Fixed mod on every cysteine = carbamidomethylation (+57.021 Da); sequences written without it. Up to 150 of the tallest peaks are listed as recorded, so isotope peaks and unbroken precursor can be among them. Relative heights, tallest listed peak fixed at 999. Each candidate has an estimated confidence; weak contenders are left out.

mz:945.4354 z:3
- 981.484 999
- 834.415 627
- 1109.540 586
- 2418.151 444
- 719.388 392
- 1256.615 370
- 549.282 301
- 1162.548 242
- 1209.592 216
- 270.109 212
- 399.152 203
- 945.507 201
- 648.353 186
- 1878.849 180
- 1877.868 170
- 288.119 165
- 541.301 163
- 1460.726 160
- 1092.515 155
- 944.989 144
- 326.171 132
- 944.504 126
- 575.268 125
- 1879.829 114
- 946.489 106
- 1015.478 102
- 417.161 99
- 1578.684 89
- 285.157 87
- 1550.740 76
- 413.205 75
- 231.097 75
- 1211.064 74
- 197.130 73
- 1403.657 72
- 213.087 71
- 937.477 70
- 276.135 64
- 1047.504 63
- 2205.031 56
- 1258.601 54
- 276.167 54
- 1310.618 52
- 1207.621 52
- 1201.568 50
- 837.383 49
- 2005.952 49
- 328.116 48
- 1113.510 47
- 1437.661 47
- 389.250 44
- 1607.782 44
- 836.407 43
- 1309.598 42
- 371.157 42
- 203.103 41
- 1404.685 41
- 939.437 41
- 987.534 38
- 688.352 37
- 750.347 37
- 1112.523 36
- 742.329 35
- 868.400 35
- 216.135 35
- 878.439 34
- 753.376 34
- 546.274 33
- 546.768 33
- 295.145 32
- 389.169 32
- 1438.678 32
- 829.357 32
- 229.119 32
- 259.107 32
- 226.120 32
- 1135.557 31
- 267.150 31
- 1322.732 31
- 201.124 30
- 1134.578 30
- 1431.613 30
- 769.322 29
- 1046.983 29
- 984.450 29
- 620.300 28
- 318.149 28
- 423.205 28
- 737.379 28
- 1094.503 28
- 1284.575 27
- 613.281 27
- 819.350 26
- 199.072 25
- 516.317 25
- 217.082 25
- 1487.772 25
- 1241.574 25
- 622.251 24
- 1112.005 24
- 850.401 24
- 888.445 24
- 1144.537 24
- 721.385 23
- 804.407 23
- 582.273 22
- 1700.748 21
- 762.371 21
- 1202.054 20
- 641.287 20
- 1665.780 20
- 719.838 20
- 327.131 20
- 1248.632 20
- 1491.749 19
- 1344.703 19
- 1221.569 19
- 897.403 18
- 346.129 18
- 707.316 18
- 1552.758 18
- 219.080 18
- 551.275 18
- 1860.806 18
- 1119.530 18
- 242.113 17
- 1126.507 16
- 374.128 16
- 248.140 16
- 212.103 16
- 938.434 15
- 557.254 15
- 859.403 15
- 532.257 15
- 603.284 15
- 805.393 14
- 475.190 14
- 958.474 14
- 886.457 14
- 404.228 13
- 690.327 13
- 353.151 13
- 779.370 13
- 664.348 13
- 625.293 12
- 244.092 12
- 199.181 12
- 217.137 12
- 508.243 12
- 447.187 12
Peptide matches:
1) ADTEPVESKPDDFFFQFDAVCLTR 99%
Error: -2.2 ppm
Cleavages seen: 18 of 23
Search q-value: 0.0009
Source protein: SUMO-activating enzyme subunit 1 (sae1, Q6IQS6)
Species: Danio rerio
Annotation:
mz,ion
197.130,int(PV)
199.072,int(DT-H2O)
201.124,int(VE-CO)
203.103,int(TE-CO)
213.087,int(PD)
216.135,int(SK)
217.082,int(DT)
217.137,int(SK) isotope
229.119,int(VE)
231.097,int(TE)
248.140,int(FQ-CO)
267.150,int(FF-CO)
270.109,b3-H2O
276.135,int(FQ)
276.167,y2
288.119,b3
295.145,int(FF)
326.171,int(EPV)
328.116,int(PDD)
389.169,a4
389.250,y3
399.152,b4-H2O
413.205,int(PVES)
417.161,b4
423.205,int(FFQ)
532.257,y4-NH3
541.301,int(PVESK)
546.274,y9-H2O++
546.768,y9-NH3++
549.282,y4
613.281,b6
620.300,y10-NH3++
622.251,int(PDDFF)
648.353,y5
707.316,b13-H2O++
719.388,y6
742.329,b7
769.322,int(PDDFFF)
829.357,b8
834.415,y7
939.437,y15++
981.484,y8
1046.983,y17++
1092.515,y9-NH3
1109.540,y9
1209.592,y20++
1256.615,y10
1284.575,b12
1403.657,y11
1431.613,b13
1550.740,y12
1578.684,b14
1665.780,y13
1860.806,y15-NH3
1877.868,y15
2005.952,y16
2205.031,y18-NH3
2418.151,y20

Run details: The biological source of the sample is Danio rerio. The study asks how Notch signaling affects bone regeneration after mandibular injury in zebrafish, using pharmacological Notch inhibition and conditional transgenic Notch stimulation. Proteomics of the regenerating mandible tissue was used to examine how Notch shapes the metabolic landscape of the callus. Experimental condition: material: regenerating mandible tissue. Proteolysis was carried out with trypsin. The instrument used was Q Exactive HF. Fragment m/z values are singly charged equivalents where a charge could be assigned, and as recorded otherwise.